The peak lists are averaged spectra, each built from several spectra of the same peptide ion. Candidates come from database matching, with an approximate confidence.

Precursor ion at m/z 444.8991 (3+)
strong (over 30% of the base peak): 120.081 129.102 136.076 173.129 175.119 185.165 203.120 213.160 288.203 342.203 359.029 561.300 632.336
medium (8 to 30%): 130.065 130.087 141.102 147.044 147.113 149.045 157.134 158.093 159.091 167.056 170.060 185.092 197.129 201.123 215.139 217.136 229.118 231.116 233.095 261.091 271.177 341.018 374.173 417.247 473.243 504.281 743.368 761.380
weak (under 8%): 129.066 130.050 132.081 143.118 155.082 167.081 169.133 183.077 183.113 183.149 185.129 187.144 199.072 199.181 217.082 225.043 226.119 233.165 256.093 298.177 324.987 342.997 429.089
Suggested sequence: VLEMVEAGSELR
Confidence: 99%
Calculated monoisotopic mass: 1331.6755 Da
Share of listed intensity explained: 37%
Backbone bonds with an ion: 10 of 11
Protein: 2-amino-3-ketobutyrate coenzyme A ligase (kbl, P0AB77)
Position in protein: 288-299
Residues whose order the peaks leave open: V1-L2
Peak labels: y_1-17 at 158.093, y_1 at 175.119, a_2 at 185.165, b_2 at 213.160, y_2-17 at 271.177, y_2 at 288.203, b_3 at 342.203, internal-LEM at 374.173, y_3 at 417.247, b_4 at 473.243, y_4 at 504.281, y_5 at 561.300, y_6 at 632.336, y_7-18 at 743.368, y_7 at 761.380

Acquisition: In terms of species, the sample is from Escherichia coli. The technique used to fragment the peptides was HCD.